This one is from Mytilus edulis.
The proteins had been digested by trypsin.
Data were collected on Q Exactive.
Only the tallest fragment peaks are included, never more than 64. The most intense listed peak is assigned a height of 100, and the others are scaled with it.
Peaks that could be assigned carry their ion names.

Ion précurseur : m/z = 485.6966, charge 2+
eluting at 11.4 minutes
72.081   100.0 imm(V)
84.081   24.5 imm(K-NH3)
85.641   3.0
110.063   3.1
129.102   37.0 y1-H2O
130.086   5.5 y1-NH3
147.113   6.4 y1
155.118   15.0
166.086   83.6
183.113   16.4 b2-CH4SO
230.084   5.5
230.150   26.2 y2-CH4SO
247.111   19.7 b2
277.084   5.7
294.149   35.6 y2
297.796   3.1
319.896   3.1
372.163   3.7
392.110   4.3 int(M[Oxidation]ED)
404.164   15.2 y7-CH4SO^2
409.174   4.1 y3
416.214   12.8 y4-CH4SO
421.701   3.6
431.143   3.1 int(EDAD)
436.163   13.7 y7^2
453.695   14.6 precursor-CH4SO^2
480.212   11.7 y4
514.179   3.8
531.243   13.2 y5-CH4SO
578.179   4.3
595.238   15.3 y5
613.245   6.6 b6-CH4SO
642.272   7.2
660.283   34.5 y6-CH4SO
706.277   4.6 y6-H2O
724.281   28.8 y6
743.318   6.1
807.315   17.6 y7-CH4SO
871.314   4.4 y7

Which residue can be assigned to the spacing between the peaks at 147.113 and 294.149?
A residue mass of 147.035, that of methionine (M) with oxidation, matches the observed gap of 147.036.

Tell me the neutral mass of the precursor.
Applying (m/z − 1.00728) × 2 yields 969.379 Da.

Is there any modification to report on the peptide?
Yes, the peptide carries oxidation on M2 and oxidation on M7.

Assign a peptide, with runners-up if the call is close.
VM[Oxidation]EDADM[Oxidation]K - 99%

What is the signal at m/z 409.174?
m/z 409.174 is y3: the last 3 residues (DMK), charge 1+.

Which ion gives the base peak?
That peak, m/z 72.081, is imm(V): the immonium ion of valine.

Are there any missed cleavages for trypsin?
No missed cleavages.

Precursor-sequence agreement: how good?
m/z calculated: 485.6964. Resulting error: +0.3 ppm.